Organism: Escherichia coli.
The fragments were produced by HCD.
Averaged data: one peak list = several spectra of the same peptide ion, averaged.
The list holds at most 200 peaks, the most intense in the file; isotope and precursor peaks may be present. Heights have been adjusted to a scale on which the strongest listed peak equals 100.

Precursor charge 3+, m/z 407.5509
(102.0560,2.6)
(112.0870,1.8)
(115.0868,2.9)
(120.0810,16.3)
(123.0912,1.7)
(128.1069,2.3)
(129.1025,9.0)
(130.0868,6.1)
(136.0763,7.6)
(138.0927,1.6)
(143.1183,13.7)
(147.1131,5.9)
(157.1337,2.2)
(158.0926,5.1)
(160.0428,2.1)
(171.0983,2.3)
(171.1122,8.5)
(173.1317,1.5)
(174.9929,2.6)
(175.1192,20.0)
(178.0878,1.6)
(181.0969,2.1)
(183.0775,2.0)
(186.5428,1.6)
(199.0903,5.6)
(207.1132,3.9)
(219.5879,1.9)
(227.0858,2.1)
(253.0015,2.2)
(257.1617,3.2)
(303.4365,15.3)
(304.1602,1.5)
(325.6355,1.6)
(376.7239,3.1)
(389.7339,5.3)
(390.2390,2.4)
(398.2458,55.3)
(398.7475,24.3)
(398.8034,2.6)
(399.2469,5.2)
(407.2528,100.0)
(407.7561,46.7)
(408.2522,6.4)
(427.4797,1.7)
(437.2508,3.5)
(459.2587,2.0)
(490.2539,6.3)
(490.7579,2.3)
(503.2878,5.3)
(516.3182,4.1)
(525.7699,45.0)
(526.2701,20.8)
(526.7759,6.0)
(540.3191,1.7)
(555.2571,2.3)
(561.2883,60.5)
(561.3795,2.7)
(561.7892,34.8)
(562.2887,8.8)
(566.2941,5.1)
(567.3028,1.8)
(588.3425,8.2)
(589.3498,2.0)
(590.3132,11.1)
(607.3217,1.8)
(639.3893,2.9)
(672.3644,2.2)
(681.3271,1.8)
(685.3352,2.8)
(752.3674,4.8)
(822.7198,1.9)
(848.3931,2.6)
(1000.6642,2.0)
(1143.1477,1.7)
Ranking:
1. VAAARADEYVR: secure, 99%
Modifications: none | Formula: C52H85N17O17 | From protein: Uncharacterized protein YqjD (yqjD, P64581) | Position in protein: 67-77
Interpreted peaks:
175.12 → y1
437.25 → y3
566.29 → y4
681.33 → y5
752.37 → y6
490.25 → y8++
525.77 → y9++
561.29 → y10++
171.11 → b2
540.32 → b6
158.09 → y1-NH3
257.16 → y2-NH3
143.12 → a2
102.06 → imm(E)
112.09 → imm(R-NH3)
136.08 → imm(Y)
490.76 → y8++ isotope
526.27 → y9++ isotope
526.78 → y9++ 2nd isotope
561.79 → y10++ isotope
562.29 → y10++ 2nd isotope
567.30 → y4 isotope